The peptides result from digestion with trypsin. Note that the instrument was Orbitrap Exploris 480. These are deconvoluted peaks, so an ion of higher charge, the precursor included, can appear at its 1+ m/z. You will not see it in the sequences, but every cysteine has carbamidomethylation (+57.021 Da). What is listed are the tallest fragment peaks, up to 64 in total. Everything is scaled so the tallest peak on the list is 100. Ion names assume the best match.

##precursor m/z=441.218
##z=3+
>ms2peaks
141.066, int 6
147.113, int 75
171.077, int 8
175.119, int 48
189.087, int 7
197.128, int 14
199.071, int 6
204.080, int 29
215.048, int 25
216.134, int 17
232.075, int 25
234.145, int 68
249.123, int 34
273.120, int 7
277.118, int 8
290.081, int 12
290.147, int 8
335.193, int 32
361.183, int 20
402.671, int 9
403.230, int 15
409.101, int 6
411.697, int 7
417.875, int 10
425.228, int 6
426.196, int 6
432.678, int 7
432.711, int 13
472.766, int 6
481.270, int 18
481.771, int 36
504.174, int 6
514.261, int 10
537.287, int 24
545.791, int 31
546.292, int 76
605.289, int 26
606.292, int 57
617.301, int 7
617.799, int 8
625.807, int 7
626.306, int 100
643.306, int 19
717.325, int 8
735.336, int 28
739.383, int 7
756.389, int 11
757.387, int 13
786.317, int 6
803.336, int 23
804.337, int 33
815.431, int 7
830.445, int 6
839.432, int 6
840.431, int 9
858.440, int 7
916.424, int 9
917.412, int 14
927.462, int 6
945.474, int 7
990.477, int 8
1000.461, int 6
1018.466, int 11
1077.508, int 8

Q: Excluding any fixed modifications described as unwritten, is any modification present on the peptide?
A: Yes. Modification(s): deamidation on Q7.

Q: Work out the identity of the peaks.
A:
y1	147.113
y2	234.145
y3	335.193
y8^2+	481.270
y9^2+	545.791
y10^2+	625.807
b2	232.075
y2-18	216.134
a2	204.080
internal-EIRD	514.261

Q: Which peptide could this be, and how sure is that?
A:
- ACEIRDQ[Deamidated]ITSK, probability 90%